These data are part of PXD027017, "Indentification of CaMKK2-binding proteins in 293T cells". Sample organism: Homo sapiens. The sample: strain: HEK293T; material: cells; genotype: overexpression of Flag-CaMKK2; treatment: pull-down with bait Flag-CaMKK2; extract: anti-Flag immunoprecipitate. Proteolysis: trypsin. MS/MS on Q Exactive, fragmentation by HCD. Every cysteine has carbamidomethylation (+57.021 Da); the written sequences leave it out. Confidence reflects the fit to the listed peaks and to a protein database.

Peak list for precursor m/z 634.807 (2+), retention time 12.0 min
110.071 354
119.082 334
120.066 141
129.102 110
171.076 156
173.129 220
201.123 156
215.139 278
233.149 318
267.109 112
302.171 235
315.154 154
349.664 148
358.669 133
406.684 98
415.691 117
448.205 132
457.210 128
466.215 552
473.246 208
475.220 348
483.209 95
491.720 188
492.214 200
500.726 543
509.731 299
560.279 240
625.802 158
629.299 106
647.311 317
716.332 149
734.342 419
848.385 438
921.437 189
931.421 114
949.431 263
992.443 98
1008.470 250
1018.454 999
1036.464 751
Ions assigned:
y1 +T: 120.066
y2 +L: 233.149
b5: 473.246
b6 +S: 560.279
b7 +S: 647.311
b8 +S: 734.342
b9 +N: 848.385
b10 +T: 949.431
b10²⁺: 475.220
b11 +S: 1036.464
y2-H2O: 215.139
y3-H2O: 302.171
b7-H2O: 629.299
b7-H2O²⁺: 315.154
b8-H2O: 716.332
b8-H2O²⁺: 358.669
b9-H2O²⁺: 415.691
b10-H2O: 931.421
b10-H2O²⁺: 466.215
b11-H2O: 1018.454
b11-H2O²⁺: 509.731
a10: 921.437
a11: 1008.470
precursor-H2O²⁺: 625.802
int. SL-CO: 173.129
int. SL: 201.123
Top candidate: RGSATSSSNTSLT (confident)
Mods: none | Chemical formula: C48H85N17O23 | Explained intensity: 74% | Cleavages seen: 8 of 12 | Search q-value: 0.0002 | From protein: Fibronectin type III and SPRY domain-containing protein 1 (FSD1, Q9BTV5)